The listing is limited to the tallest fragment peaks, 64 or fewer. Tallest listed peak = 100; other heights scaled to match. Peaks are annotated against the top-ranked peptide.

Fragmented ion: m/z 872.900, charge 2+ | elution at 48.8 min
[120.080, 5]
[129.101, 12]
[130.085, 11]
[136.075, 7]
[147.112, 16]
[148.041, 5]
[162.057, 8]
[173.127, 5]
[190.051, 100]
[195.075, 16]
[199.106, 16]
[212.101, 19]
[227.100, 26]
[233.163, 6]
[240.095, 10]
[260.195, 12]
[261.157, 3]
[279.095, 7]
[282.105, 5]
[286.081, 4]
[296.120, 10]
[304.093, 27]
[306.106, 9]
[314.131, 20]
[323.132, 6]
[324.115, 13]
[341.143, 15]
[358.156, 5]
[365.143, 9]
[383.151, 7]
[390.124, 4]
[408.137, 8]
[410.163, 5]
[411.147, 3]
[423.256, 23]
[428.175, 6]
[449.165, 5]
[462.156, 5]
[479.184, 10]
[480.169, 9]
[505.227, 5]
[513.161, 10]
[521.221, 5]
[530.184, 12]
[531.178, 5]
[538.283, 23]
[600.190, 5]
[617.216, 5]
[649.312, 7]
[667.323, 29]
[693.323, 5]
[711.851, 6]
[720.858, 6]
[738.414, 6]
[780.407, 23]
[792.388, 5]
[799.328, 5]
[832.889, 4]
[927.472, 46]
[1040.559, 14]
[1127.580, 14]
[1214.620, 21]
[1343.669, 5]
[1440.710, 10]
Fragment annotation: 147.11 = y1 +K | 260.20 = y2 +L | 423.26 = y3 +Y | 538.28 = y4 +D | 667.32 = y5 +E | 780.41 = y6 +I | 927.47 = y7 +F | 1040.56 = y8 +I | 1127.58 = y9 +S | 1214.62 = y10 +S | 1343.67 = y11 +E | 1440.71 = y12 +P | 720.86 = y12^2 | 531.18 = b4 | 129.10 = y1-H2O | 130.09 = y1-NH3 | 649.31 = y5-H2O | 711.85 = y12-H2O^2 | 296.12 = int(PES-H2O) | 314.13 = int(PES) | 323.13 = int(NPE-H2O) | 341.14 = int(NPE) | 358.16 = int(IED) | 390.12 = int(EDY-H2O) | 408.14 = int(EDY) | 428.18 = int(NPES) | 505.23 = int(FIED) | 521.22 = int(IEDY) | 120.08 = Imm-F | 136.08 = Imm-Y
Match: (+43.01)-M(+15.99)NPESSIFIEDYLK
ID confidence: firm, 99%
Also possible: none in contention
Modifications: carbamylation on the N-terminus and oxidation on M1
Chemical formula: C77H117N17O27S
Monoisotopic mass: 1743.8026 Da
Share of listed intensity explained: 50%
Bonds covered: 12 of 13
Protein's organism: Homo sapiens

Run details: Sample organism: Homo sapiens. The peptides result from digestion with trypsin. Fragmentation type: HCD.